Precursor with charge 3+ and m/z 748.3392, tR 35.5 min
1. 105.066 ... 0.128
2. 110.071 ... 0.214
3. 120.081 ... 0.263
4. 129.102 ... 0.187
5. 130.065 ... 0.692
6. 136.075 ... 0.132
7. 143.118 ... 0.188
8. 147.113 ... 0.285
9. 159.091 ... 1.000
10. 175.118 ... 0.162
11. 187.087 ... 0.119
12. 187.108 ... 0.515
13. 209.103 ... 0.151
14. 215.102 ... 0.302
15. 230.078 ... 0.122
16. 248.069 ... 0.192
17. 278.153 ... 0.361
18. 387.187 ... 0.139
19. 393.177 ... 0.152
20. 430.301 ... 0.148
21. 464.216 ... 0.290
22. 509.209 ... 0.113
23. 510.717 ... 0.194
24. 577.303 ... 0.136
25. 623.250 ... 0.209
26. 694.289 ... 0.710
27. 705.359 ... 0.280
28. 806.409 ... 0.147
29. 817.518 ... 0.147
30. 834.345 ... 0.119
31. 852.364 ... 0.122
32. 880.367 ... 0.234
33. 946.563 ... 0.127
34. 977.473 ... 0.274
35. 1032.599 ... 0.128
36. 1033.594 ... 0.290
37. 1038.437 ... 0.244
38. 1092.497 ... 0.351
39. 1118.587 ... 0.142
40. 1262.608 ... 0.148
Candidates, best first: {"HANGENAWTGIDGNTGAIADMK": "secure"}
Modifications: none
Bond coverage: 16 of 21
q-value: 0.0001
Measured neutral mass: 2241.996 Da
Order not shown by the fragments: H1-A2, N3-E5, G13-N14, G16-A17
Peak labels:
| m/z | ion |
|---|---|
| 110.071 | immonium H |
| 129.102 | y1-H2O |
| 147.113 | y1 |
| 159.091 | immonium W |
| 209.103 | b2 |
| 278.153 | y2 |
| 387.187 | int TGID |
| 393.177 | y3 |
| 464.216 | y4 |
| 509.209 | b5 |
| 510.717 | b10-H2O^2 |
| 577.303 | y5 |
| 623.250 | b6 |
| 694.289 | b7 |
| 705.359 | y7 |
| 806.409 | y8 |
| 880.367 | b8 |
| 977.473 | y10 |
| 1038.437 | b10 |
| 1092.497 | y11 |
| 1262.608 | y13 |

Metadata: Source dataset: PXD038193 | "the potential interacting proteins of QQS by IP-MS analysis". Material from Arabidopsis thaliana was analysed. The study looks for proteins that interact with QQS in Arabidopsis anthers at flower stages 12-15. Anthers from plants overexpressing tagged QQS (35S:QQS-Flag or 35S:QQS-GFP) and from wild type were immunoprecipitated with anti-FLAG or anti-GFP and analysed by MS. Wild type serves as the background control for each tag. Sample conditions: material: anthers; time: flower stage 12-15; genotype: wild type; extract: anti-FLAG immunoprecipitation. Enzymatic digestion was performed using trypsin. Fragment spectra were generated by HCD and measured on LTQ.